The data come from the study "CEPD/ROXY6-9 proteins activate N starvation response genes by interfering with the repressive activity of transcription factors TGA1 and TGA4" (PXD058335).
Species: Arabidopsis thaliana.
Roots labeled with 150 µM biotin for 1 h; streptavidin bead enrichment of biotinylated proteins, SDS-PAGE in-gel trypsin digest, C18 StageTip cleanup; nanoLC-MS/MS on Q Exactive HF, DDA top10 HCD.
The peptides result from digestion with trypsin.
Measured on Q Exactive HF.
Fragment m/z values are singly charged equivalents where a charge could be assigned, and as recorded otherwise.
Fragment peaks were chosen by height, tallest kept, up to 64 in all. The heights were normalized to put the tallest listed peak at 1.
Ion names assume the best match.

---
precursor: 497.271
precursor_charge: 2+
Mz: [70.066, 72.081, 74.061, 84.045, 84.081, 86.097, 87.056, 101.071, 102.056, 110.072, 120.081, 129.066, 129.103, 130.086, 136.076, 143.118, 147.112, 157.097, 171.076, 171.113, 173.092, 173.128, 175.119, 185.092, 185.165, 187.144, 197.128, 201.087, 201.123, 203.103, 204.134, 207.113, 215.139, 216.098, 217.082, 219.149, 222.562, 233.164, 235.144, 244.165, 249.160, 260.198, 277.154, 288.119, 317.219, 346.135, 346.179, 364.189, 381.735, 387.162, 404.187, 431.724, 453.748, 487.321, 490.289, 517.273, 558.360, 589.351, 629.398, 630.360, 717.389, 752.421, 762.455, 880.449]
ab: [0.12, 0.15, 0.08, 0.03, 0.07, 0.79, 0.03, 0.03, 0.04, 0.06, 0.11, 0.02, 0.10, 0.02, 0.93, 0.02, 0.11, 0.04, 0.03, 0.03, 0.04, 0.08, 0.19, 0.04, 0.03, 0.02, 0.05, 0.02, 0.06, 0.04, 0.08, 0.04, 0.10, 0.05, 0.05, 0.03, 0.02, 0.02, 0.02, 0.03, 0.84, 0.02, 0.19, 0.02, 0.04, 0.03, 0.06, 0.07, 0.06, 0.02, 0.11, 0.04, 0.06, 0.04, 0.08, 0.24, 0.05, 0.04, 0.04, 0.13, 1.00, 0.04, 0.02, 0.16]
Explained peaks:
mz,ion
86.097,imm. L/I
87.056,imm. N
136.076,imm. Y
173.128,internal SL-CO
175.119,y1
201.123,internal SL
249.160,a2
277.154,b2
346.179,b3-H2O
364.189,b3
387.162,y3-NH3
404.187,y3
431.724,y7-H2O^2
517.273,y4
630.360,y5
717.389,y6
880.449,y7
First choice: LYSLINDR
Conf.: 99%
PTMs: none; Elemental formula: C44H72N12O14; Bonds covered: 6 of 7; Neutral mass: 992.527 Da; Order not shown by the fragments: N6-D7